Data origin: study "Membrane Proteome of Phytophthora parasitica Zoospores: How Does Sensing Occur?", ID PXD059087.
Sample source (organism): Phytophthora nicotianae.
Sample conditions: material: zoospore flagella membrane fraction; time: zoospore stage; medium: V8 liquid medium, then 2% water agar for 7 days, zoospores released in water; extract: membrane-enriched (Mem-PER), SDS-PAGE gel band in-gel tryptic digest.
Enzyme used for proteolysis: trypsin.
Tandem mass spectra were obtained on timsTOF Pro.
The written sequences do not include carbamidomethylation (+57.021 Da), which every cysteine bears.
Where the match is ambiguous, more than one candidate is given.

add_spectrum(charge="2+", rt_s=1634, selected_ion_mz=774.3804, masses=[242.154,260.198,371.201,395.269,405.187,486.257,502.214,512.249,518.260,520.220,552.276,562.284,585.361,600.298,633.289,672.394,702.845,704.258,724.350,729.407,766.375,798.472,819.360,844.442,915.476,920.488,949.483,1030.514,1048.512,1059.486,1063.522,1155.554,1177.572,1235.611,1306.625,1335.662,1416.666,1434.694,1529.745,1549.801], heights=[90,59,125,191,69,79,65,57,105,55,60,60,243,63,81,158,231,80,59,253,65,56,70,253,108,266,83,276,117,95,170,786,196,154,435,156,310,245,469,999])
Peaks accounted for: 260.20 y_2 +LK; 585.36 y_5 +PVE; 672.39 y_6 +S; 729.41 y_7 +G; 844.44 y_8 +D; 915.48 y_9 +A; 1030.51 y_10 +D; 1177.57 y_11 +F; 1306.63 y_12 +E; 1434.69 y_13 +Q; 242.15 b_2 +IQ; 518.26 b_4 +EF; 633.29 b_5 +D; 819.36 b_7 +AD; 1416.67 y_13-H2O
Shortlist:
  IQEFDADGSPVELK - almost certain
Modifications: none
Elemental formula: C68H106N16O25
Calculated monoisotopic mass: 1546.7515 Da
Error: -3.4 ppm
Matched intensity: 38%
Backbone bonds with an ion: 10 of 13
Precursor neutral mass: 1546.746 Da